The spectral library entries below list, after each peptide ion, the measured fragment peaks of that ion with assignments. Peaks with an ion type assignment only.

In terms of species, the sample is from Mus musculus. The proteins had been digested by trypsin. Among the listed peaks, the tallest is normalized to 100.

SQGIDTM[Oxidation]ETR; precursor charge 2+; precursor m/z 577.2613
216.098 5 b2
387.201 6 y3-H2O
405.206 37 y3
501.225 5 b5
535.212 6 y4-NH3
552.239 9 y4
589.295 21 y5-CH4SO
635.271 8 y5-H2O
653.292 48 y5
704.321 72 y6-CH4SO
750.309 8 y6-H2O
751.286 6 y6-NH3
768.317 100 y6
863.390 6 y7-H2O
874.425 68 y8-CH4SO
881.401 22 y7
920.416 6 y8-H2O
938.421 86 y8
1049.458 6 y9-NH3
Conf.: firm

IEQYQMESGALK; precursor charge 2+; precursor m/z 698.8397
371.189 35 b3
388.252 14 y4
423.209 24 y8-H2O++
476.177 18 internal-QMES
506.257 17 a4
534.260 23 b4
568.772 49 y10-H2O++
604.332 18 y6
690.321 21 prec-NH3++
735.368 65 y7
845.415 29 y8-H2O
846.406 34 y8-NH3
863.427 100 y8
1026.480 21 y9
1154.549 46 y10
Conf.: firm